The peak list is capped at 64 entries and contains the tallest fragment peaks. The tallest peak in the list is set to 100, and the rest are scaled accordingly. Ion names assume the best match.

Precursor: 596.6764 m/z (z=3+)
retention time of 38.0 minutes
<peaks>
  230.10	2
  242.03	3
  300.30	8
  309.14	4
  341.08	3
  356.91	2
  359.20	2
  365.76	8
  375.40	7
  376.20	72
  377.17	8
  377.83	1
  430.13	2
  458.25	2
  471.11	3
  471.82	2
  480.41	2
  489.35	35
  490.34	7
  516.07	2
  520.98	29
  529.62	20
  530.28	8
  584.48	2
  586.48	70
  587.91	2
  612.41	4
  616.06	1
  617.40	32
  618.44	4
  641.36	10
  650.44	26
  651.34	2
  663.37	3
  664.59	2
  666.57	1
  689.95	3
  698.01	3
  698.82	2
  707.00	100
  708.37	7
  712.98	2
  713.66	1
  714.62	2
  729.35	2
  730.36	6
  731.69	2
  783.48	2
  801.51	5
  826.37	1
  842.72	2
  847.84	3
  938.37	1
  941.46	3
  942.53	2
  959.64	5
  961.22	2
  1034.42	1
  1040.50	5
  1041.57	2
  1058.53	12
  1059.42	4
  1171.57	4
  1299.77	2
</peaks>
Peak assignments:
b13 2+ 707.00
y1 376.20
b11 2+ 586.48
y2 489.35
y3 617.40
b10-H2O 2+ 520.98
b12 2+ 650.44
b10 2+ 529.62
b10 1058.53
b12-H2O 2+ 641.36
y3-H2O 2+ 300.30
y1 isotope 377.17
y4 2+ 365.76
y2 isotope 490.34
y4 730.36
b10-H2O 1040.50
b7 801.51
y3 isotope 618.44
b10 isotope 1059.42
b11 1171.57
b13-H2O 2+ 698.01
b9-H2O 941.46
b3-H2O 341.08
b10-H2O isotope 1041.57
b9-H2O isotope 942.53
Best hit: NPM(+15.99)VETLGTVLQLK(+229.16)
Probability: 0.98
Formula: C76[13C]4H139N18[15N]O24S
Theoretical neutral mass: 1787.0066 Da
Source protein: Tyrosine-protein phosphatase non-receptor type 11 (PTPN11, Q06124)
Location: 200-213
Residues whose order the peaks leave open: N1-L7, G8-V10

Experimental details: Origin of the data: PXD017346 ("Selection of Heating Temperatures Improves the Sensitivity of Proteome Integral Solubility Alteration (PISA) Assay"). Organism(s): Homo sapiens. Conditions of this sample: material: cell line lysate. Proteins were cut into peptides with trypsin. The mass spectrometer used was Orbitrap Fusion, with CID as the fragmentation method. Expect fragment mass errors of up to 0.5 m/z.